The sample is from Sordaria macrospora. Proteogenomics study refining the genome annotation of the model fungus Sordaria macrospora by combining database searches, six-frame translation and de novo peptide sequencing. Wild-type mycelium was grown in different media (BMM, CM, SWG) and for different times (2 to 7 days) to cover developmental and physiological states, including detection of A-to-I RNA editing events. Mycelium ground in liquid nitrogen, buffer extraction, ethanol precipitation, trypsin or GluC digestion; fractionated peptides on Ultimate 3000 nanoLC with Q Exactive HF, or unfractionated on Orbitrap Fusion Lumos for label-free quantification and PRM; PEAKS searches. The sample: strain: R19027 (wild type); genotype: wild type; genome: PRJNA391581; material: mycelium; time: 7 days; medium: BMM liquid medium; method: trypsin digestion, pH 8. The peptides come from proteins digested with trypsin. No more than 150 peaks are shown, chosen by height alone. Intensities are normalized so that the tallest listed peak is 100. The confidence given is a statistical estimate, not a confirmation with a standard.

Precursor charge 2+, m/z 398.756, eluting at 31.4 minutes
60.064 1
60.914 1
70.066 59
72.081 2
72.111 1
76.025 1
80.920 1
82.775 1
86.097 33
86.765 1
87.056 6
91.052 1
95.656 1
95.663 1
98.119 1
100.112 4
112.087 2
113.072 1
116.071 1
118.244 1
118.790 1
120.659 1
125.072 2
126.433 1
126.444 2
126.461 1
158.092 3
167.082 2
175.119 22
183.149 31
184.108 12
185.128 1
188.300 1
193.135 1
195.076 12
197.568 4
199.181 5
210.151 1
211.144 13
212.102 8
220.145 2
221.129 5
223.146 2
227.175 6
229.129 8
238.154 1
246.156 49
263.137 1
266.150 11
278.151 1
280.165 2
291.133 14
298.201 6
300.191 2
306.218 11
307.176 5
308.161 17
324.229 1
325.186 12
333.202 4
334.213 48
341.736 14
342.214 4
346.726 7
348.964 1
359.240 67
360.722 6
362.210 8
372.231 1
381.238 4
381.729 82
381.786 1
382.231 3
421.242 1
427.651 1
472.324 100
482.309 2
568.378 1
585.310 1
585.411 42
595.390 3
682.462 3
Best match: NPILLAR, 99%
Mods: none
Molecular formula: C36H65N11O9
Share of listed intensity explained: 67%
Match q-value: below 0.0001
Measured neutral mass: 795.497 Da
Marked peaks: 175.119 is y1 | 246.156 is y2 | 359.240 is y3 | 472.324 is y4 | 585.411 is y5 | 682.462 is y6 | 341.736 is y6^2+ | 212.102 is b2 | 325.186 is b3 | 158.092 is y1-17 | 229.129 is y2-17 | 342.214 is y3-17 | 568.378 is y5-17 | 195.076 is b2-17 | 307.176 is b3-18 | 308.161 is b3-17 | 421.242 is b4-17 | 87.056 is a1 | 184.108 is a2 | 183.149 is int PI-28 | 185.128 is int LA | 199.181 is int IL-28 | 211.144 is int PI | 227.175 is int IL | 324.229 is int PIL | 70.066 is Imm-P | 86.097 is Imm-L/I | 112.087 is Imm-R-17